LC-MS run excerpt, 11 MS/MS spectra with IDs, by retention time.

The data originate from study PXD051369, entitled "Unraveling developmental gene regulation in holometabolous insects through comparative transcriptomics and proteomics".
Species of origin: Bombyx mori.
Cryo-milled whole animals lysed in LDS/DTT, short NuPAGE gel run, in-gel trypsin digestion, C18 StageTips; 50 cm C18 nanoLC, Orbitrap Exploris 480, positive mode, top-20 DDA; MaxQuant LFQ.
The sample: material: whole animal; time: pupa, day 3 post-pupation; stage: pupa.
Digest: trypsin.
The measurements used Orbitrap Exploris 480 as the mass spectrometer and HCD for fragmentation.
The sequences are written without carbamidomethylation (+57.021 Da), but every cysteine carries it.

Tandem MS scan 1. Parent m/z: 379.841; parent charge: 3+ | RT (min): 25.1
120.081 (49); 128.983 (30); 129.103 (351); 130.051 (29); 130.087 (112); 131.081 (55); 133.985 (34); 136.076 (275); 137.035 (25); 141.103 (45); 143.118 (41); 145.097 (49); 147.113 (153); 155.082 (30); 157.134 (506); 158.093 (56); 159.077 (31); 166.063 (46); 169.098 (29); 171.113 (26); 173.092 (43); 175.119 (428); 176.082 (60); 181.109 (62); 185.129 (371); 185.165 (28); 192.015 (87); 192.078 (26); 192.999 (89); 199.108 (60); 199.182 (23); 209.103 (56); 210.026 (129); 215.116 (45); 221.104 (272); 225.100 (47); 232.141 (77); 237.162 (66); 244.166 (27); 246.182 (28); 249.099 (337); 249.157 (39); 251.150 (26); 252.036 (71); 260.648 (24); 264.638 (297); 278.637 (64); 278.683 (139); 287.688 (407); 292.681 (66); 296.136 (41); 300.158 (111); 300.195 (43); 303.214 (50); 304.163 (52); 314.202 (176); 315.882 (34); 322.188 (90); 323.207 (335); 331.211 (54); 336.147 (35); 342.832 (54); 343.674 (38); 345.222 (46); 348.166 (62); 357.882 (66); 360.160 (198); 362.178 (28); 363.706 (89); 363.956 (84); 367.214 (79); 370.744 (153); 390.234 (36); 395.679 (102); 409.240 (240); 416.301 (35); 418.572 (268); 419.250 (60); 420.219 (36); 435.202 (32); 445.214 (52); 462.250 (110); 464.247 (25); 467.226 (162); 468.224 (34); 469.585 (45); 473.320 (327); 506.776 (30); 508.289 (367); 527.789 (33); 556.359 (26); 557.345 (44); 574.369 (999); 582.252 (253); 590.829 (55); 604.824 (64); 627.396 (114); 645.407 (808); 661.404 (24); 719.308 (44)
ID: (pyro)-QHVAHDYER
Confidence: very strong, 99%
Measured neutral mass: 1136.501 Da
Explained peaks: {"136.076": "imm Y", "158.093": "y1-17", "175.119": "y1", "221.104": "a2", "249.099": "b2", "278.637": "b5^2", "304.163": "y2", "336.147": "b6^2", "342.832": "y8^3", "348.166": "b3", "360.160": "y5^2", "395.679": "y6^2", "445.214": "y7^2", "467.226": "y3", "582.252": "y4", "719.308": "y5"}

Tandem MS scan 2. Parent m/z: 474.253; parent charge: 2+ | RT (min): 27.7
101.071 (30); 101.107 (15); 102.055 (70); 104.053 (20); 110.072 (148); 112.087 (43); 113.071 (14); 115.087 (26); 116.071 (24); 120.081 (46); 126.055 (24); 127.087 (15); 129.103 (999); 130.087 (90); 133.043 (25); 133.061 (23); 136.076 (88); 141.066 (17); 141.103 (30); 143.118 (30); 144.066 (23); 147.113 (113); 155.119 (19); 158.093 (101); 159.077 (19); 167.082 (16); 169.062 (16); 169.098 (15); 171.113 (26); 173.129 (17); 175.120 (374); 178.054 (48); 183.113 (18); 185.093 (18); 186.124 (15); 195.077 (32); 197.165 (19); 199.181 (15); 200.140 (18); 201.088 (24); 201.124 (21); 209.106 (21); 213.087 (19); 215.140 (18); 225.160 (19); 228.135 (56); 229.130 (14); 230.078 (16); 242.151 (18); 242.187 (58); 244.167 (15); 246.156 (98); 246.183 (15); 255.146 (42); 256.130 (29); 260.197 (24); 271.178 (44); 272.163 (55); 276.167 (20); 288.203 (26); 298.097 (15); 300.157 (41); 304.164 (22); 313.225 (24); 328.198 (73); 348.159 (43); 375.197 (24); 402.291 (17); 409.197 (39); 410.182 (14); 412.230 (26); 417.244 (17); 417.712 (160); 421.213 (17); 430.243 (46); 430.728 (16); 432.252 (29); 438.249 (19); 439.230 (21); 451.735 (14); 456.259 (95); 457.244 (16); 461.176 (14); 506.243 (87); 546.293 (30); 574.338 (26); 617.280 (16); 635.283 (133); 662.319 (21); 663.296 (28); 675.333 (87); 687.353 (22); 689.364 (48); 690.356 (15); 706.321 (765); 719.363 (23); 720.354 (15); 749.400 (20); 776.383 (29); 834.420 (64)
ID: LKAEMEAR
Confidence: very strong, 99%
Measured neutral mass: 946.491 Da
Explained peaks: {"101.107": "imm K", "102.055": "imm E", "104.053": "imm M", "112.087": "imm R-17", "158.093": "y1-17", "175.120": "y1", "225.160": "b2-17", "229.130": "y2-17", "242.187": "b2", "246.156": "y2", "313.225": "b3", "375.197": "y3", "409.197": "y7-17^2", "417.712": "y7^2", "506.243": "y4", "617.280": "y5-18", "635.283": "y5", "706.321": "y6", "834.420": "y7"}

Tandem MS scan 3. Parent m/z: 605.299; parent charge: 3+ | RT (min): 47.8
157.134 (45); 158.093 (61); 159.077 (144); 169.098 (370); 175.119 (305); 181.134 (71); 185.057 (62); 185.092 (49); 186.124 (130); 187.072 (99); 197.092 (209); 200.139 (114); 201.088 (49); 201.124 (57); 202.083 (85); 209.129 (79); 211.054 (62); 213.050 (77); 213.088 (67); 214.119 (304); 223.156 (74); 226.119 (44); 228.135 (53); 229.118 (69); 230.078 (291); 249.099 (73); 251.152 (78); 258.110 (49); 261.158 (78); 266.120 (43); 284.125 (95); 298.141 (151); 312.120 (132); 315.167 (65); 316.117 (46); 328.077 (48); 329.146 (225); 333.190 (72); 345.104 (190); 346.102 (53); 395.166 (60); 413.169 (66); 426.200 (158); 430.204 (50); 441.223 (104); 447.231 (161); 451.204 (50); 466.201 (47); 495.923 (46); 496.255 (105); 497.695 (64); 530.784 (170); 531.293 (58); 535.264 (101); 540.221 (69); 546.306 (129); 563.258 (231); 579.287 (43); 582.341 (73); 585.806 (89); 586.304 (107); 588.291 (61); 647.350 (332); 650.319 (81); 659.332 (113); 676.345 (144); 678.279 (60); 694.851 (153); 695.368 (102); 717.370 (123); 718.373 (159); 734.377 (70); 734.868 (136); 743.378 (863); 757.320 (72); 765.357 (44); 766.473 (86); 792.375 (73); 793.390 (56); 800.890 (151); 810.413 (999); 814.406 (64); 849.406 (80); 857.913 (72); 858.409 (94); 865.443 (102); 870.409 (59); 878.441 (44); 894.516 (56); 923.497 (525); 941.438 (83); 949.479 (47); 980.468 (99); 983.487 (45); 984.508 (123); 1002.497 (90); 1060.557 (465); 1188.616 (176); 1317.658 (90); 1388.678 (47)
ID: VNDPAEQHIYTVNSAR
Confidence: very strong, 99%
Measured neutral mass: 1812.875 Da
Explained peaks: {"158.093": "y1-17", "159.077": "SA internal", "169.098": "PA internal", "175.119": "y1", "185.092": "DP-28 internal", "186.124": "a2", "197.092": "b2-17", "201.088": "AE internal", "201.124": "TV internal", "202.083": "NS internal", "213.088": "DP internal", "214.119": "b2", "223.156": "HI-28 internal", "230.078": "ND internal", "251.152": "HI internal", "258.110": "EQ internal", "284.125": "DPA internal", "298.141": "PAE internal", "312.120": "b3-17", "315.167": "TVN internal", "329.146": "b3", "333.190": "y3", "395.166": "EQH internal", "413.169": "DPAE internal", "426.200": "b4", "430.204": "y4-17", "447.231": "y4", "495.923": "y13^3", "530.784": "y9^2", "546.306": "y5", "563.258": "PAEQH internal", "585.806": "y10-18^2", "586.304": "y10-17^2", "647.350": "y6", "659.332": "y11^2", "676.345": "PAEQHI internal", "694.851": "y12^2", "734.377": "y13-18^2", "734.868": "y13-17^2", "743.378": "y13^2", "792.375": "y14-17^2", "793.390": "y7-17", "800.890": "y14^2", "810.413": "y7", "849.406": "y15-17^2", "857.913": "y15^2", "858.409": "y15^2 13C", "923.497": "y8", "1060.557": "y9", "1188.616": "y10", "1317.658": "y11"}
Probable second peptide in the scan: DAEQALHLANK [z=2] - b2 187.072, y2 261.158, b3 316.117, y5 582.341, b7 765.357, b8 878.441, y8 894.516, b9 949.479

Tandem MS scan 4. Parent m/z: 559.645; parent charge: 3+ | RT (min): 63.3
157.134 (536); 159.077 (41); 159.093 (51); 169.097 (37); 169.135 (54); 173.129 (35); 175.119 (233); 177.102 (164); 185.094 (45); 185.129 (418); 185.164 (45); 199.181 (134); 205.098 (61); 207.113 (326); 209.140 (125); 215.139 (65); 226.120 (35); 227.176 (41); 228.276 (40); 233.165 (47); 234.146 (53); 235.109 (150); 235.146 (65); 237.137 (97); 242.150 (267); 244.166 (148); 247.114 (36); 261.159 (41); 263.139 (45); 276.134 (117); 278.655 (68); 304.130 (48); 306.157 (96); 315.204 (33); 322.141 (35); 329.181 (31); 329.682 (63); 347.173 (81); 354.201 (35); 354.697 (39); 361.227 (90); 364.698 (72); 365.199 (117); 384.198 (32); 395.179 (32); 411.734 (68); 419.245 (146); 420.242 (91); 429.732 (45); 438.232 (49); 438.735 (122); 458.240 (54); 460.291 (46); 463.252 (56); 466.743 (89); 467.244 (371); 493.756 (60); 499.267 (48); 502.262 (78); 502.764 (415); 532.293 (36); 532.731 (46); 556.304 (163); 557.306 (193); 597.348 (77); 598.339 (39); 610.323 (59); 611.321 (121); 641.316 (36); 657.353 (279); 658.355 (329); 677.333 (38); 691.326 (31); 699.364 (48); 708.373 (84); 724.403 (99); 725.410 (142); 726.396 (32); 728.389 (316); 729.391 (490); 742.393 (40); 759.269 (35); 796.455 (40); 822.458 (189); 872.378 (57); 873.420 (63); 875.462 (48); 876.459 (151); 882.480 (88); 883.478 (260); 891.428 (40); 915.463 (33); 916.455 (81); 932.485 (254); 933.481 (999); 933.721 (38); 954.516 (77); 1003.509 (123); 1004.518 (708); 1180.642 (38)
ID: HVFLTSGLPQHTLAR
Confidence: strong, 90%
Measured neutral mass: 1675.913 Da
Explained peaks: {"175.119": "y1", "209.140": "a2", "237.137": "b2", "354.201": "y6-18^2", "354.697": "y6-17^2", "384.198": "b3", "411.734": "y7^2", "460.291": "y4", "597.348": "y5", "598.339": "b5", "708.373": "y6-17", "725.410": "y6", "742.393": "b7", "822.458": "y7", "1180.642": "y11"}
Probable second peptide in the scan: IAGFATHLMR [z=2] - b2 185.129, b3 242.150, y3 419.245, y4 556.304, y5 657.353, y6 728.389, y7 875.462, y8 932.485

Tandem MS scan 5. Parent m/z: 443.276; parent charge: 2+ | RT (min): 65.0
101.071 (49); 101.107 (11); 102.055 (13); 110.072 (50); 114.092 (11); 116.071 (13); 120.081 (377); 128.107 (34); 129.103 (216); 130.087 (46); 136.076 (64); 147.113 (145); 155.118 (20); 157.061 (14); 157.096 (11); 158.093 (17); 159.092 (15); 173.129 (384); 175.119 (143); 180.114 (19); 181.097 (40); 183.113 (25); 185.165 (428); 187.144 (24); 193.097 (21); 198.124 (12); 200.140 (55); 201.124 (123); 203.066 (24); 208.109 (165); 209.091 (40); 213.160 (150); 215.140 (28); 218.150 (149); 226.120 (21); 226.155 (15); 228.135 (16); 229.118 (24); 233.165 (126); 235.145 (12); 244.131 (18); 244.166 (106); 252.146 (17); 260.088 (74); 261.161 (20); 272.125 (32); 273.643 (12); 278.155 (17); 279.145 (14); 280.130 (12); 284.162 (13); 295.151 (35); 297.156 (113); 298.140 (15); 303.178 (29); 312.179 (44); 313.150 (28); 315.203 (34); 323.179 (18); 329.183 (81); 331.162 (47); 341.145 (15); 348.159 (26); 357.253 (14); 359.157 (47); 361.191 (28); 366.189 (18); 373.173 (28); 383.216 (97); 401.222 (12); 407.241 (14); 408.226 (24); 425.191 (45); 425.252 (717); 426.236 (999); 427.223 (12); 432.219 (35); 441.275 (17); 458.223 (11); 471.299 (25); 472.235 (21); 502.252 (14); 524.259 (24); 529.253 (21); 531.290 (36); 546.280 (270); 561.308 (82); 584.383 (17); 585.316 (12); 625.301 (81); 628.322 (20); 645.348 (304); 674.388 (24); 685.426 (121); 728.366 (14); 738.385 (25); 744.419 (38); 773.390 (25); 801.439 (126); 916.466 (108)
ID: TVTINLPK
Confidence: strong, 90%
Protein: Aldehyde dehydrogenase domain-containing protein (A0A8R2M0F4)
Measured neutral mass: 884.537 Da
Explained peaks: {"101.107": "imm K", "129.103": "y1-18", "130.087": "y1-17", "147.113": "y1", "173.129": "a2", "183.113": "b2-18", "201.124": "b2", "226.155": "y2-18", "244.166": "y2", "284.162": "b3-18", "357.253": "y3", "471.299": "y4", "584.383": "y5", "685.426": "y6"}
Probable second peptide in the scan: VIVEIGGQVEQR [z=3] - y1 175.119, b2 213.160, y2 303.178, y3 432.219, b4 441.275, y4 531.290, y7 773.390

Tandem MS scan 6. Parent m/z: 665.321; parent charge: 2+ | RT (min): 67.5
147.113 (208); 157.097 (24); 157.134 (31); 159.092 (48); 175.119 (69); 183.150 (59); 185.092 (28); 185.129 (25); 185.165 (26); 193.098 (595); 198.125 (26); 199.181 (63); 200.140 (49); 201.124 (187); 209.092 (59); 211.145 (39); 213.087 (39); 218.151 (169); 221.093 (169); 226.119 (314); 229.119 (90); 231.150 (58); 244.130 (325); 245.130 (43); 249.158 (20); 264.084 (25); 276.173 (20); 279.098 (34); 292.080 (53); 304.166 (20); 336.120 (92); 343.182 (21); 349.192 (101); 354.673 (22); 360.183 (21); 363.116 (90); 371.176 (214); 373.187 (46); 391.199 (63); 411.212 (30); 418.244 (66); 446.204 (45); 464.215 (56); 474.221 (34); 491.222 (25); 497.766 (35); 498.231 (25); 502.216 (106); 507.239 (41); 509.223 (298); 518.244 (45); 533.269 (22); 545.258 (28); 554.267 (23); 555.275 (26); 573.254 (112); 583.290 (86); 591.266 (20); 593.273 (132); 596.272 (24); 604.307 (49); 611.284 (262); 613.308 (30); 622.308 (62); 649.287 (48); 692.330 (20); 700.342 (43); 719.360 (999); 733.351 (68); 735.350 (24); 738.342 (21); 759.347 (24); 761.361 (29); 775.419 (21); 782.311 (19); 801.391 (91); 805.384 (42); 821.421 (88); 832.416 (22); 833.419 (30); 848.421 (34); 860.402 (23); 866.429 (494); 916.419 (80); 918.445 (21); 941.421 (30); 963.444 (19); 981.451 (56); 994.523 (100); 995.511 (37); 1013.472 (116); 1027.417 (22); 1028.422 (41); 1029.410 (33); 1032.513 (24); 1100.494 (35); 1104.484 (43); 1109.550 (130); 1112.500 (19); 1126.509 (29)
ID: GYDKFPICMAK
Confidence: very strong, 99%
Protein: C-1-tetrahydrofolate synthase, cytoplasmic (101743494, A0A8R1WIE0)
Measured neutral mass: 1328.627 Da
Explained peaks: {"147.113": "y1", "183.150": "PI-28 internal", "193.098": "a2", "200.140": "y2-18", "201.124": "y2-17", "211.145": "PI internal", "218.151": "y2", "221.093": "b2", "244.130": "DK internal", "245.130": "FP internal", "264.084": "CM-28 internal", "276.173": "KF internal", "279.098": "YD internal", "292.080": "CM internal", "336.120": "b3", "349.192": "y3", "354.673": "b6^2", "360.183": "y6^2", "363.116": "CMA internal", "371.176": "PIC internal", "391.199": "DKF internal", "411.212": "b7^2", "446.204": "b4-18", "464.215": "b4", "497.766": "y8^2", "502.216": "PICM internal", "509.223": "y4", "518.244": "FPIC internal", "554.267": "YDKF internal", "555.275": "y9^2", "573.254": "PICMA internal", "583.290": "a5", "593.273": "b5-18", "611.284": "b5", "622.308": "y5", "719.360": "y6", "821.421": "b7", "866.429": "y7", "963.444": "b8-18", "981.451": "b8", "994.523": "y8", "1109.550": "y9", "1112.500": "b9"}
Probable second peptide in the scan: DGDAVHGEYTLVEADGSVR [z=3] - y1 175.119, y4 418.244, y5 533.269, y6 604.307, y7 733.351, y8 832.416

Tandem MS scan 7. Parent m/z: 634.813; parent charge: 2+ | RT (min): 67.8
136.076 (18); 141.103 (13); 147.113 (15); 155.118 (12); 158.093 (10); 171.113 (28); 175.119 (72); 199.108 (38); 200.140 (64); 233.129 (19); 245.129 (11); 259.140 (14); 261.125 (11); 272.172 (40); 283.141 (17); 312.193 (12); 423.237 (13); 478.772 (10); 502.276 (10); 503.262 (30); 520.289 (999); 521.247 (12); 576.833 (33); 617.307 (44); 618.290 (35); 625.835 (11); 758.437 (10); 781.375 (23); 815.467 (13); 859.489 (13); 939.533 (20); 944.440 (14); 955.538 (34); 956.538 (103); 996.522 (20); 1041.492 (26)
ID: NIPYFEETQK
Confidence: strong, 90%
Protein: Very-long-chain (3R)-3-hydroxyacyl-CoA dehydratase (101746115, A0A8R2AKG5)
Measured neutral mass: 1267.611 Da
Explained peaks: {"136.076": "imm Y", "147.113": "y1", "200.140": "a2", "521.247": "y8^2", "617.307": "b5-18", "618.290": "b5-17", "781.375": "y6", "944.440": "y7", "1041.492": "y8"}

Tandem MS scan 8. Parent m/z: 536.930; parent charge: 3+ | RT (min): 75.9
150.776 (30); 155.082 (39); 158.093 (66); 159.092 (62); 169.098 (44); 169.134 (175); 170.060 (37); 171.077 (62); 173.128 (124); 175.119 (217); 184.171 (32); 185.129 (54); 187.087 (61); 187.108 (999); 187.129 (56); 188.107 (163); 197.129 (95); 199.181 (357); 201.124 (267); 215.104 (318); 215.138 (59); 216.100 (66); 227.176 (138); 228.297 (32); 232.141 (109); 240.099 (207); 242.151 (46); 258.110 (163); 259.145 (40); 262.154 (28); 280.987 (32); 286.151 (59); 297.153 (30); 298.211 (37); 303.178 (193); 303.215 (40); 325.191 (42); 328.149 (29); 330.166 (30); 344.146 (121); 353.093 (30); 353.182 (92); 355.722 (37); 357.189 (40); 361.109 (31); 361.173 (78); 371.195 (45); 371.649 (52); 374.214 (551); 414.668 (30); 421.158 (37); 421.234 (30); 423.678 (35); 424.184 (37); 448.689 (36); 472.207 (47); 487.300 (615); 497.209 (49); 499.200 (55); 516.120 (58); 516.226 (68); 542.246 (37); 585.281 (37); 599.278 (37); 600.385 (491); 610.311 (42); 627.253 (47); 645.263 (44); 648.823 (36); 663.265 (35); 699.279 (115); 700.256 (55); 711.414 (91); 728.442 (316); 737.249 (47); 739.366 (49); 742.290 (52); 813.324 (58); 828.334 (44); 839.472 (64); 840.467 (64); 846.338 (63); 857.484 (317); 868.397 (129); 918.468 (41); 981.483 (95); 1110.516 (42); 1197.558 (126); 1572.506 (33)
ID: NTPVSEIEECFKR
Confidence: strong, 90%
Protein: V-type proton ATPase subunit F (732987, Q1HPT5)
Measured neutral mass: 1607.768 Da
Explained peaks: {"158.093": "y1-17", "175.119": "y1", "188.107": "a2", "216.100": "b2", "297.153": "y4-17^2", "303.215": "y2", "361.173": "y5-18^2", "599.278": "y9^2", "610.311": "y4", "648.823": "y10^2", "739.366": "y5", "868.397": "y6", "981.483": "y7", "1110.516": "y8", "1197.558": "y9"}
Probable second peptide in the scan: DVEQLIAAGR [z=2] - b2 215.104, y2 232.141, y3 303.178, b3 344.146, y4 374.214, b4 472.207, y5 487.300, y6 600.385, y7 728.442, y8 857.484

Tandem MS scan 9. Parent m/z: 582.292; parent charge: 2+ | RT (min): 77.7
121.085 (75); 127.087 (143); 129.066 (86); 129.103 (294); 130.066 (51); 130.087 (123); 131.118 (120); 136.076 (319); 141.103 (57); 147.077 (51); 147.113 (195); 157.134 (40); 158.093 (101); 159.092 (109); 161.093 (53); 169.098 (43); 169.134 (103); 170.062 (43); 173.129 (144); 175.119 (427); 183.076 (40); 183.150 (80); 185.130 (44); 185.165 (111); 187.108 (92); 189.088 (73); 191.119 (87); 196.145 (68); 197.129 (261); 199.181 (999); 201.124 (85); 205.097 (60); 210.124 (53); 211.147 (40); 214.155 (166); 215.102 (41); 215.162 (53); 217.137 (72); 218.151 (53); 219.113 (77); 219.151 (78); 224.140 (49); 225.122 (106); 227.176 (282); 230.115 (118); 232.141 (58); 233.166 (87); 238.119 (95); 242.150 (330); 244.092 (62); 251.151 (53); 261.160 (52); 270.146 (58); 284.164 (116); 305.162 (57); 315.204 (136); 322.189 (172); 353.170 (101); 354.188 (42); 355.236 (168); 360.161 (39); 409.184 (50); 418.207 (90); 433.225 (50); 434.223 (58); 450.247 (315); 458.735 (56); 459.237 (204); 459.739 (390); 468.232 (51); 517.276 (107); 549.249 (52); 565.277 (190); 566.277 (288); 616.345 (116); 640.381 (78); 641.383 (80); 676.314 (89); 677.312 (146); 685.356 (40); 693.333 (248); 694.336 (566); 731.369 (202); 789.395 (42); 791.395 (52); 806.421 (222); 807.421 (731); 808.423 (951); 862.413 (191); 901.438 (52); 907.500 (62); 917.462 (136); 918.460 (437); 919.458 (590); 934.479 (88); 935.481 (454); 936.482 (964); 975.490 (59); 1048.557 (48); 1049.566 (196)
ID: TSLMDVVGEGR
Confidence: strong, 90%
Measured neutral mass: 1162.569 Da
Explained peaks: {"158.093": "y1-17", "161.093": "a2", "175.119": "y1", "189.088": "b2", "232.141": "y2", "284.164": "b3-18", "418.207": "y4", "517.276": "y5", "616.345": "y6", "731.369": "y7", "862.413": "y8", "975.490": "y9"}
Probable second peptide in the scan: LLQLQDQFR [z=2] - b2 227.176, y2 322.189, b3 355.236, y3 450.247, y4 565.277, y5 693.333, y6 806.421, y7 934.479

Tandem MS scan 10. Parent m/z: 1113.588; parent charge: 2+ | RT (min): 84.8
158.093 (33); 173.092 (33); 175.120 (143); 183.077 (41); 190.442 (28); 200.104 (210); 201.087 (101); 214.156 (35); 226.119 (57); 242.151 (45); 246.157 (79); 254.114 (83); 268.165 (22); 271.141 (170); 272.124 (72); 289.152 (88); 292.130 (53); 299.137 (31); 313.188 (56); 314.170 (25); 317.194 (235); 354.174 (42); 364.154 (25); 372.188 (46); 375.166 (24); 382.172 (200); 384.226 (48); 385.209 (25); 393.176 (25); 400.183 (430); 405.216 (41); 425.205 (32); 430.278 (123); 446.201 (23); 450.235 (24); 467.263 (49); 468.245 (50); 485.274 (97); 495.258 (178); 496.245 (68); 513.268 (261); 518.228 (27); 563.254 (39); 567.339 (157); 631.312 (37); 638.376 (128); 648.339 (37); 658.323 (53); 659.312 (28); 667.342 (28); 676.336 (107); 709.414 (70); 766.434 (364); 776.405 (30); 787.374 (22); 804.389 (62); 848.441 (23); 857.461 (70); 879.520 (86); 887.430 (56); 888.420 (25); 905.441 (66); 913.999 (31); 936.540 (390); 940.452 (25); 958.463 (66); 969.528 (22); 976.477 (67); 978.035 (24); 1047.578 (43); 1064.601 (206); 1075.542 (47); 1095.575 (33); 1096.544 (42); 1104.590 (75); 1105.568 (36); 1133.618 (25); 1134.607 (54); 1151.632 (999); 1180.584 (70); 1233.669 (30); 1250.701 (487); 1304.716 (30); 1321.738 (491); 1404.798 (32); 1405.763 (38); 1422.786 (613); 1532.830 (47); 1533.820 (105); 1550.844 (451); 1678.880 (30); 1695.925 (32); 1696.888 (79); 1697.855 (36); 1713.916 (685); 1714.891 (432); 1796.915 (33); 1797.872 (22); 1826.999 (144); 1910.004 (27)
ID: EAAQIYQTAVSQGIGAAHIAAR
Confidence: very strong, 99%
Measured neutral mass: 2225.161 Da
Explained peaks: {"158.093": "y1-17", "173.092": "a2", "175.120": "y1", "183.077": "b2-18", "200.104": "AQ internal", "201.087": "b2", "214.156": "QI-28 internal", "242.151": "QI internal", "246.157": "y2", "254.114": "b3-18", "271.141": "AAQ internal", "272.124": "b3", "292.130": "YQ internal", "313.188": "AQI internal", "317.194": "y3", "372.188": "a4", "375.166": "YQT-18 internal", "382.172": "b4-18", "384.226": "AAQI internal", "393.176": "YQT internal", "400.183": "b4", "405.216": "QIY internal", "430.278": "y4", "485.274": "a5", "495.258": "b5-18", "496.245": "b5-17", "513.268": "b5", "567.339": "y5", "638.376": "y6", "648.339": "a6", "658.323": "b6-18", "659.312": "b6-17", "676.336": "b6", "709.414": "y7", "766.434": "y8", "804.389": "b7", "857.461": "y17^2", "879.520": "y9", "887.430": "b8-18", "888.420": "b8-17", "905.441": "b8", "913.999": "y18^2", "936.540": "y10", "958.463": "b9-18", "976.477": "b9", "978.035": "y19^2", "1047.578": "y11-17", "1064.601": "y11", "1075.542": "b10", "1104.590": "precursor-18^2", "1133.618": "y12-18", "1134.607": "y12-17", "1151.632": "y12", "1233.669": "y13-17", "1250.701": "y13", "1304.716": "y14-17", "1321.738": "y14", "1405.763": "y15-17", "1422.786": "y15", "1532.830": "y16-18", "1533.820": "y16-17", "1550.844": "y16", "1696.888": "y17-17", "1713.916": "y17", "1796.915": "b18", "1826.999": "y18"}

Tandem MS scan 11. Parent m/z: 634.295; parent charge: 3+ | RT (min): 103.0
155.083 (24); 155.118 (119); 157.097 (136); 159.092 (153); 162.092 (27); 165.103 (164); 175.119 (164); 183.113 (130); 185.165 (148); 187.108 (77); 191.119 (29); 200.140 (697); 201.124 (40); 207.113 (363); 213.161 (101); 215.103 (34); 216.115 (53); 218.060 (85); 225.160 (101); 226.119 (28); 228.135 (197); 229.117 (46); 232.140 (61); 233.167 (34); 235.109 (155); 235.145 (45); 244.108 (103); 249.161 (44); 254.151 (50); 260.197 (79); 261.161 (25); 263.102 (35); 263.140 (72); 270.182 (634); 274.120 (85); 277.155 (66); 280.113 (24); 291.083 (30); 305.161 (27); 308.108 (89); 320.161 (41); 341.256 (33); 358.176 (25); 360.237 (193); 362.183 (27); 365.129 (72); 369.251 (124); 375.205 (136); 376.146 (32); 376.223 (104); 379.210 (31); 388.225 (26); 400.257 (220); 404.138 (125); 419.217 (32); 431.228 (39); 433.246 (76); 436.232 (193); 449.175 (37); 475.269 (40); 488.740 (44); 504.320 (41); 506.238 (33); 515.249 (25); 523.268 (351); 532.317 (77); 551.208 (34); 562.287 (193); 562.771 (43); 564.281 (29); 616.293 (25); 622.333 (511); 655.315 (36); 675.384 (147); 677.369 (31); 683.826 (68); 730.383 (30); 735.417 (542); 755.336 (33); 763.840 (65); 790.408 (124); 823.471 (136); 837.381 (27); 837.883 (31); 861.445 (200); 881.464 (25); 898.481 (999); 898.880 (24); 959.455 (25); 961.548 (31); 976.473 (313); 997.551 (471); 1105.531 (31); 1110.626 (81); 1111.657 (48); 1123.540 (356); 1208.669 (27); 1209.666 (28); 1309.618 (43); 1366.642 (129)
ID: NLFCGWFDADLSDKGR
Confidence: very strong, 99%
Protein: Phosphoglycerate mutase (PGLYM, Q3S2I9)
Measured neutral mass: 1899.863 Da
Explained peaks: {"159.092": "imm W", "175.119": "y1", "200.140": "a2", "228.135": "b2", "232.140": "y2", "358.176": "b3-17", "360.237": "y3", "365.129": "FCG internal", "375.205": "b3", "404.138": "CGW internal", "431.228": "y8^2", "488.740": "y9^2", "551.208": "FCGW internal", "655.315": "y11^2", "675.384": "y6", "683.826": "y12^2", "763.840": "y13^2", "790.408": "y7", "837.381": "y14^2", "837.883": "y14^2 13C", "861.445": "y8", "959.455": "y9-17", "976.473": "y9", "1105.531": "y10-18", "1123.540": "y10", "1309.618": "y11", "1366.642": "y12"}